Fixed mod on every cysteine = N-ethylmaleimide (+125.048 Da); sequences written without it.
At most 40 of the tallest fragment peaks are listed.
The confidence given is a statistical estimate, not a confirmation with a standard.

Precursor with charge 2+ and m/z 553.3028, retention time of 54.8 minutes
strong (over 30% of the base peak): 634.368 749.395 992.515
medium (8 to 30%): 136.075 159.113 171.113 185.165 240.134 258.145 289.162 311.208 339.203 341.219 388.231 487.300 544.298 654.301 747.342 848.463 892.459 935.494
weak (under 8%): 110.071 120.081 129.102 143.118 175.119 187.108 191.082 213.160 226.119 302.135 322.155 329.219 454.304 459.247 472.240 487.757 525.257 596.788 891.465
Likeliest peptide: LGSVDFVVNR
Posterior probability: 99%
Calculated monoisotopic mass: 1104.5928 Da; Precursor mass error: -1.5 ppm
Assigned peaks:
| m/z | ion |
|---|---|
| 120.081 | imm F |
| 143.118 | a2 |
| 159.113 | internal-SV-CO |
| 171.113 | b2 |
| 175.119 | y1 |
| 187.108 | internal-SV |
| 240.134 | b3-H2O |
| 258.145 | b3 |
| 289.162 | y2 |
| 302.135 | internal-SVD |
| 339.203 | b4-H2O |
| 388.231 | y3 |
| 459.247 | y8-H2O(2+) |
| 472.240 | b5 |
| 487.300 | y4 |
| 487.757 | y9-H2O(2+) |
| 544.298 | parent-H2O(2+) |
| 634.368 | y5 |
| 749.395 | y6 |
| 848.463 | y7 |
| 935.494 | y8 |
| 992.515 | y9 |

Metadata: Species listed for the study: Yarrowia lipolytica and Rhodotorula toruloides. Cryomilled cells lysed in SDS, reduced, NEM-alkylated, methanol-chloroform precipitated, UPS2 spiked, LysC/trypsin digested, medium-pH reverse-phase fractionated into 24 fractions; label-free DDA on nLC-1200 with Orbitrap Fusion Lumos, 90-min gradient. Recorded for this sample: strain: IFO0880; material: cells; method: label-free data-dependent acquisition, Orbitrap Fusion Lumos. The proteins had been digested by trypsin. Fragmentation by HCD.